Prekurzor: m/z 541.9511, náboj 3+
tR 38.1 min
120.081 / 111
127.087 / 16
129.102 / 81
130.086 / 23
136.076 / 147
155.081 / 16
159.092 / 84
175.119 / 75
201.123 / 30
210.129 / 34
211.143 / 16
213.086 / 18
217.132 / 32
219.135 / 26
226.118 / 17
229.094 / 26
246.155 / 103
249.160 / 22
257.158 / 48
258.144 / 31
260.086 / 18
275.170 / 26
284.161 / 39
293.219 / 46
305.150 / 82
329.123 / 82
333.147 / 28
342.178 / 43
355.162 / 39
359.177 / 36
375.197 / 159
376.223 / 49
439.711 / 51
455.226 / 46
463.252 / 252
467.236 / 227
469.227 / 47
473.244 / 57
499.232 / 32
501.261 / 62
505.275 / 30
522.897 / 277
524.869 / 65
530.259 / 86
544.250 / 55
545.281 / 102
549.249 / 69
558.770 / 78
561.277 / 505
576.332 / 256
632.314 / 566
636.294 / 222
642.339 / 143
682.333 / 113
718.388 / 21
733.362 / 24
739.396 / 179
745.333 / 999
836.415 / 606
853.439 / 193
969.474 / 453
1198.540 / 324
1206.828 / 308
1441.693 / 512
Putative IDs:
* TSINNLQNYISTQK [very strong]
Chemical formula: C69H114N20O25
Backbone bonds with an ion: 8 of 13
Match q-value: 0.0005
Protein match: Small ribosomal subunit protein uS2c (rps2, A0A218N8X3)
Position in protein: 673-686
Species: Chlamydomonas reinhardtii
Observed mass: 1622.831 Da
Order not shown by the fragments: T1-S2, I3-N5, L6-Q7, Q13-K14
Interpreted peaks: 836.415 (y7-NH3); 576.332 (y5); 463.252 (y4); 853.439 (y7); 739.396 (y6); 136.076 (immonium Y); 530.259 (b5); 129.102 (y1-H2O); 376.223 (y3); 342.178 (INN internal); 284.161 (b3-H2O); 258.144 (y2-NH3); 275.170 (y2); 130.086 (y1-NH3); 718.388 (y12++)

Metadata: The analysed material came from Chlamydomonas reinhardtii. Sample details: material: cells, membrane-enriched pellet; treatment: UV-B; time: 16 h; medium: High Salt Medium. The proteins had been digested by trypsin. Acquisition was done on Q Exactive HF.